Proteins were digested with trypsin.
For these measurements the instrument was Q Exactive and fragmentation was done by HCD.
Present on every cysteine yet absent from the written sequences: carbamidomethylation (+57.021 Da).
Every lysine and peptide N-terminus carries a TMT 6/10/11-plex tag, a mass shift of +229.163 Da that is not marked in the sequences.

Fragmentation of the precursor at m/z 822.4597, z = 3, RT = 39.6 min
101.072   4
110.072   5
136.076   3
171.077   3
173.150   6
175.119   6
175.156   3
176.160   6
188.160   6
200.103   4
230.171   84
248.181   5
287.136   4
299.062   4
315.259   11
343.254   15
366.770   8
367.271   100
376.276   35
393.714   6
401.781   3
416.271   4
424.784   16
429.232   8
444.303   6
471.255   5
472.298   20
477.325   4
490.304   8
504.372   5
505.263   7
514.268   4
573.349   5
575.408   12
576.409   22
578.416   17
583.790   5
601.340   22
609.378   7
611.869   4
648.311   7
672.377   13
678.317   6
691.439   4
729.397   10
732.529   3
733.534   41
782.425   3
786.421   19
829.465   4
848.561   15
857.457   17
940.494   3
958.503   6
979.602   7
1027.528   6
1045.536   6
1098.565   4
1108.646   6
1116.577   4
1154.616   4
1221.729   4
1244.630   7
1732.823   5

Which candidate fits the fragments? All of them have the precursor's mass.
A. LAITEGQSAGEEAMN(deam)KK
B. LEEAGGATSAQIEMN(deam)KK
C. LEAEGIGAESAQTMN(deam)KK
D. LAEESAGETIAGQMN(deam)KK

Select B (LEEAGGATSAQIEMN(deam)KK). How many b and y ions match? 10 for A, 21 for B, 13 for C and 11 for D.

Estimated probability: 99%
Peak assignments: 101.072 -> imm(Q), 200.103 -> internal-AQ, 230.171 -> intact tag, 287.136 -> internal-SAQ, 315.259 -> a1, 343.254 -> b1, 367.271 -> y2++, 376.276 -> y1, 416.271 -> y3-NH3++, 424.784 -> y3++, 444.303 -> a2, 472.298 -> b2, 490.304 -> y4++, 573.349 -> a3, 601.340 -> b3, 672.377 -> b4, 729.397 -> b5, 733.534 -> y2, 786.421 -> b6, 829.465 -> a7, 848.561 -> y3, 857.457 -> b7, 940.494 -> b8-H2O, 958.503 -> b8, 979.602 -> y4, 1027.528 -> b9-H2O, 1045.536 -> b9, 1098.565 -> b10-H2O, 1108.646 -> y5, 1116.577 -> b10, 1221.729 -> y6, 1244.630 -> b11, 1732.823 -> b15